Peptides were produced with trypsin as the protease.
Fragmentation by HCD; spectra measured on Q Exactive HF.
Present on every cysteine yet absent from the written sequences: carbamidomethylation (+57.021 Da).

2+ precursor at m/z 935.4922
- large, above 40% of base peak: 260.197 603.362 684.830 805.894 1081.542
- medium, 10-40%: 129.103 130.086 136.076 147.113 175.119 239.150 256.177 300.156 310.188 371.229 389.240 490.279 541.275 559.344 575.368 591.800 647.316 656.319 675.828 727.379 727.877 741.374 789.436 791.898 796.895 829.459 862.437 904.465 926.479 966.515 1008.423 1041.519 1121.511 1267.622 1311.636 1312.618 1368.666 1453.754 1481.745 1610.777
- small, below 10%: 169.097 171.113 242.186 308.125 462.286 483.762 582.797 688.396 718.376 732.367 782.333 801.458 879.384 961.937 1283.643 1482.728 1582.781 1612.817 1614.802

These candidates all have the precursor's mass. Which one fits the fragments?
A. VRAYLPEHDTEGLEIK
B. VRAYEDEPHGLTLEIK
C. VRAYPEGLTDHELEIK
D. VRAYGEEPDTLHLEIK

A, namely VRAYLPEHDTEGLEIK. Ion matches (b and y): 28 for A, 15 for B, 14 for C and 13 for D.

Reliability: very strong, 99%
Fragment matches:
147.113 y1
260.197 y2
389.240 y3
559.344 y5
688.396 y6
789.436 y7
904.465 y8
1041.519 y9
1267.622 y11
1614.802 y14
256.177 b2
490.279 b4
603.362 b5
829.459 b7
966.515 b8
483.762 b8++
1081.542 b9
541.275 b9++
591.800 b10++
1311.636 b11
656.319 b11++
1368.666 b12
684.830 b12++
1481.745 b13
741.374 b13++
1610.777 b14
805.894 b14++
862.437 b15++
129.103 y1-H2O
130.086 y1-NH3
242.186 y2-H2O
371.229 y3-H2O
239.150 b2-NH3
310.188 b3-NH3
582.797 b10-H2O++
647.316 b11-H2O++
675.828 b12-H2O++
732.367 b13-H2O++
796.895 b14-H2O++
462.286 a4
575.368 a5
801.458 a7
1283.643 a11
1453.754 a13
1582.781 a14
926.479 precursor-H2O++
171.113 int GL
300.156 int EGL
136.076 imm(Y)